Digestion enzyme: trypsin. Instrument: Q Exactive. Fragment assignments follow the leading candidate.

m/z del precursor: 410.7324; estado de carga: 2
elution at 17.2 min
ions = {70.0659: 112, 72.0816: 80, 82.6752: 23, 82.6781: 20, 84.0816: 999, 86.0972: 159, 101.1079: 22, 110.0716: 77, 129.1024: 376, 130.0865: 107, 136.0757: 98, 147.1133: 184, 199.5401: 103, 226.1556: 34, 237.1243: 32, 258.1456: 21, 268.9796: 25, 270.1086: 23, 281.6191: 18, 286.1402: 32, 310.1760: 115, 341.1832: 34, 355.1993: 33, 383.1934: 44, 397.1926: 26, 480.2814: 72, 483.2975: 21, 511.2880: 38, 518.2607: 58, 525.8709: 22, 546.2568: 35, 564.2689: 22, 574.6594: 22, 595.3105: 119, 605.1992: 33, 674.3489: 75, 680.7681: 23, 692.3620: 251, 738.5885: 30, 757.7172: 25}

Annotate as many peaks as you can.
147.1133 y1 | 310.1760 y2 | 480.2814 y4 | 595.3105 y5 | 692.3620 y6 | 226.1556 b2 | 341.1832 b3 | 511.2880 b5 | 674.3489 b6 | 129.1024 y1-H2O | 130.0865 y1-NH3 | 101.1079 a1 | 270.1086 int(PN[Deamidated]G) | 286.1402 int(N[Deamidated]GL) | 383.1934 int(PN[Deamidated]GL) | 546.2568 int(PN[Deamidated]GLY) | 70.0659 Imm-P | 84.0816 Imm-K-NH3 | 86.0972 Imm-L/I | 136.0757 Imm-Y

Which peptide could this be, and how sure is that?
{"KPN[Deamidated]GLYK": 0.99}

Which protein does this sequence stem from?
Mannosylglycerate hydrolase MGH1-like glycoside hydrolase domain-containing protein (FUT82_09345, A0A0B7GWX5, Treponema phagedenis), residues 156 to 162.

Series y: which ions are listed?
y1, y2, y4, y5 and y6.

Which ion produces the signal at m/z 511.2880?
The peak at m/z 511.2880 is assigned to b5, which represents the first 5 residues (KPNGL), charge 1+.